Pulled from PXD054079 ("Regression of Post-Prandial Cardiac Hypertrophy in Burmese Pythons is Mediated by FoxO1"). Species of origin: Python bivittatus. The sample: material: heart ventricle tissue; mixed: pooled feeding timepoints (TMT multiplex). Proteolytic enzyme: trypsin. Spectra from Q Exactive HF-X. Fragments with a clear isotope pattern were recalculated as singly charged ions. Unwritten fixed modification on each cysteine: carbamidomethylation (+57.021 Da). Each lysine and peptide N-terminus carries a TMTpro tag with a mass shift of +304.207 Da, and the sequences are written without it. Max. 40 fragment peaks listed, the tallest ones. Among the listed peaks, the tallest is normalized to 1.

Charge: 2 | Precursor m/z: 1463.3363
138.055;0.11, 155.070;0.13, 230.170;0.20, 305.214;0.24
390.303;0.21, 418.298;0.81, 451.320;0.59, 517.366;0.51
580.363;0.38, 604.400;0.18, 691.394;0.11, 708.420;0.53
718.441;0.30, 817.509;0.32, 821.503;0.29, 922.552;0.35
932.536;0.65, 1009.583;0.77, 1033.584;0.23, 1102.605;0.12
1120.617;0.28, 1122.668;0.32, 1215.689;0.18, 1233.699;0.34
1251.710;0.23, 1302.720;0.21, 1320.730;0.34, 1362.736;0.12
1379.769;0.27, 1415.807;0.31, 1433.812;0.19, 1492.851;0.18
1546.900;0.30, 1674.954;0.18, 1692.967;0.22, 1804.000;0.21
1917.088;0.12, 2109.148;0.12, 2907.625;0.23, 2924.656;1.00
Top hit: LVSNVDTSLSLLQEISTLQEK
Estimated confidence: confident, 99%
Mods: only the fixed ones | Chemical formula: C116[13C]14H223N27[15N]4O43 | Cleavages seen: 20 of 20 | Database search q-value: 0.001 | Organism: Python bivittatus | Measured neutral mass: 2924.658 Da | Residues whose order the peaks leave open: none
Explained peaks: y1 (451.320), y2 (580.363), y3 (708.420), y4 (821.503), y5 (922.552), y6 (1009.583), y7 (1122.668), y8 (1251.710), y9 (1379.769), y10 (1492.851), y12 (1692.967), y16 (2109.148), b1 (418.298), b2 (517.366), b3 (604.400), b4 (718.441), b5 (817.509), b6 (932.536), b7 (1033.584), b8 (1120.617), b9 (1233.699), b10 (1320.730), b11 (1433.812), b12 (1546.900), b13 (1674.954), b14 (1804.000), b15 (1917.088), y3-NH3 (691.394), y9-NH3 (1362.736), b8-H2O (1102.605), b9-H2O (1215.689), b10-H2O (1302.720), b11-H2O (1415.807), a1 (390.303), tag ion (305.214)